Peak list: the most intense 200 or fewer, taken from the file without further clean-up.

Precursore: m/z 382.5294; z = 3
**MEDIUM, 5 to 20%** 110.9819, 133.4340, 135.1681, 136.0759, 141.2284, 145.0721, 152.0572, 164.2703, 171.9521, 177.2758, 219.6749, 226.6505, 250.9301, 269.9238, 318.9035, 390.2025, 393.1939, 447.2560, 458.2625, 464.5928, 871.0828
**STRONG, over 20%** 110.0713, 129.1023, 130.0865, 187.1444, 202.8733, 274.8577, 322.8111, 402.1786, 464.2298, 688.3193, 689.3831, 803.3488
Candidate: KTLDSHASRM - fairly high, 90%
Formula: C46H80N16O16S; Monoisotopic mass: 1144.5659 Da; Precursor mass error: +0.4 ppm; Bonds covered: 4 of 9; From protein: Rho guanine nucleotide exchange factor TIAM1 (TIAM1, Q13009)
Labelled peaks:
y3	393.1939
y4	464.2298
y6	688.3193
y7	803.3488
y7(2+)	402.1786
b4	458.2625
y2-NH3(2+)	145.0721
imm(H)	110.0713

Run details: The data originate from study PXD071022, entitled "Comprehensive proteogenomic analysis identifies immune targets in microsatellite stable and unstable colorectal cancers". Organism of origin: Homo sapiens. Sample details: material: primary tumor tissue (sigmoid colon); clinical group: colon adenocarcinoma; extract: HLA class I peptides (W6/32 immunoprecipitation). Keep in mind that nobody digested this sample with a protease before measuring it. Spectra were acquired on Orbitrap Ascend.